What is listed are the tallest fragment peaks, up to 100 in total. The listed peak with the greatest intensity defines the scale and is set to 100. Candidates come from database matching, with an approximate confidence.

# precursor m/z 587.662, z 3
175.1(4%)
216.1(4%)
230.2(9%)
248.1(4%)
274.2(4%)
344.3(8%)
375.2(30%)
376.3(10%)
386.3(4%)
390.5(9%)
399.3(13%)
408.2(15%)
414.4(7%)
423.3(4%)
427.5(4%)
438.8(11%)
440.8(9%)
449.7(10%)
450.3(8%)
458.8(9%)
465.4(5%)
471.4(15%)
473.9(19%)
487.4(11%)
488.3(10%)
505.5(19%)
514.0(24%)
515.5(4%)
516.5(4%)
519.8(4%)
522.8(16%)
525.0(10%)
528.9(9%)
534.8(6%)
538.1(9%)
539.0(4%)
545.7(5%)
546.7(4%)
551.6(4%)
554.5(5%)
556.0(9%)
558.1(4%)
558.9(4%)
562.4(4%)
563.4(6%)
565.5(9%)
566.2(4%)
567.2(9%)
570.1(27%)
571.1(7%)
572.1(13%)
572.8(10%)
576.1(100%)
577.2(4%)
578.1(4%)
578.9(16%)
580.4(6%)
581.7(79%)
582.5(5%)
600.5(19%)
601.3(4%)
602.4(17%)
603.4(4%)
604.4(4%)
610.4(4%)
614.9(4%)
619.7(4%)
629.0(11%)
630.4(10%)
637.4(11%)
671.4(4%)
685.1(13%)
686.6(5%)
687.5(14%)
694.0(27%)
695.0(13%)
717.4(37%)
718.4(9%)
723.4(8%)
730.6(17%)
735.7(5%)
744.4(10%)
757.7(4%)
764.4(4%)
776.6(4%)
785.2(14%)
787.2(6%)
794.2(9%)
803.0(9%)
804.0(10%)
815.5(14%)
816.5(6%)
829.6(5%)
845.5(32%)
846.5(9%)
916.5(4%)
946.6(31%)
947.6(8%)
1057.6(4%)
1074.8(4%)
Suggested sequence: LK[TMT6plex]ESQTQDNITVR
Confidence in the match: 99%
Runners-up: n/a
Calculated monoisotopic mass: 1759.9631 Da
Share of listed intensity explained: 41%
Protein's organism: Homo sapiens
Stretches of unproven order: L1-K2
Marked peaks: 175.1 y1; 274.2 y2; 344.3 b4(2+); 375.2 y3; 376.3 y3 13C; 408.2 b5(2+); 423.3 y7(2+); 458.8 b6(2+); 471.4 b2; 473.9 y8(2+); 488.3 y4; 514.0 b7-H2O(2+); 522.8 b7(2+); 538.1 y9(2+); 580.4 b8(2+); 600.5 b3; 601.3 b3 13C; 602.4 y5; 603.4 y5 13C; 685.1 b10-H2O(2+); 687.5 b4; 694.0 b10(2+); 717.4 y6; 718.4 y6 13C; 744.4 b11(2+); 794.2 b12(2+); 815.5 b5; 816.5 b5 13C; 845.5 y7; 846.5 y7 13C; 916.5 b6; 946.6 y8; 947.6 y8 13C

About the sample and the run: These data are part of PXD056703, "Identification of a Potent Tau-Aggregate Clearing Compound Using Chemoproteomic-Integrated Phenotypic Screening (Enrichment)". Source species: Homo sapiens. The sample: strain: SH-SY5Y; material: cell lysate; extract: streptavidin enrichment of probe-labelled proteins. Proteins were proteolysed with trypsin. Tandem mass spectra were obtained on Orbitrap Fusion Lumos by means of CID fragmentation. The fragment scans are low resolution (about ±0.5 m/z).